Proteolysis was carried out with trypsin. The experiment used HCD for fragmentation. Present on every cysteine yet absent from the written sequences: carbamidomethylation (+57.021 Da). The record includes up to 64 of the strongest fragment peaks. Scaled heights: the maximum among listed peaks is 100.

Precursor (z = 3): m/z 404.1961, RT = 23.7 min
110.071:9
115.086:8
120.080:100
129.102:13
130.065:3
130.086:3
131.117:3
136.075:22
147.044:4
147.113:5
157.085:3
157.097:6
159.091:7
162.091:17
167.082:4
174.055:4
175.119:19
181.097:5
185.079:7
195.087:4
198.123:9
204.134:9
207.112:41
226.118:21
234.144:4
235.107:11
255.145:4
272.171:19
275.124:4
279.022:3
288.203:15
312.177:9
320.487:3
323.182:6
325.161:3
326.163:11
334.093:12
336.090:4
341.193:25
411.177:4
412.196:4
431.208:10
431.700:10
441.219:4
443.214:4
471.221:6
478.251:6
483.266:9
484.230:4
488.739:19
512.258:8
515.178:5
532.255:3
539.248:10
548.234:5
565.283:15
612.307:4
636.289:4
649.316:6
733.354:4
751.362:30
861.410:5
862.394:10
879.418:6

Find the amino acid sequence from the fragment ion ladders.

Since the precursor at m/z 404.1961 has charge 3+, its neutral mass is 1209.566 Da.

Take water plus a proton (19.018) as the start and read the y series from the C-terminus:
y1 147.113: +128.095 = K
y2 204.134: +57.021 = G
y3 341.193: +137.059 = H
y4 478.251: +137.058 = H
y5 565.283: +87.032 = S
y6 751.362: +186.079 = W
y7 879.418: +128.056 = Q
Remainder from the last y ion to MH+: 331.16 = an open gap

Combined: [331.16 Da]QWSHHGK. These steps give only the mass of each gap.

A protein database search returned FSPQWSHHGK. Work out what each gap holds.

Gap 331.16 -> FSP (331.153)
Whole peptide: calculated 1209.568 Da, measured 1209.566.

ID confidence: high, 99%
Fragment annotation: 147.113 [y1] | 204.134 [y2] | 341.193 [y3] | 478.251 [y4] | 565.283 [y5] | 751.362 [y6] | 879.418 [y7] | 488.739 [y8²⁺] | 326.163 [y8³⁺] | 532.255 [y9²⁺] | 235.107 [b2] | 129.102 [y1-H2O] | 130.086 [y1-NH3] | 323.182 [y3-H2O] | 733.354 [y6-H2O] | 861.410 [y7-H2O] | 862.394 [y7-NH3] | 431.208 [y7-H2O²⁺] | 431.700 [y7-NH3²⁺] | 207.112 [a2] | 195.087 [int. HG] | 198.123 [int. PQ-CO] | 226.118 [int. PQ] | 275.124 [int. HH] | 411.177 [int. WSH] | 412.196 [int. PQW] | 548.234 [int. WSHH] | 636.289 [int. PQWSH] | 110.071 [immonium H] | 120.080 [immonium F] | 159.091 [immonium W]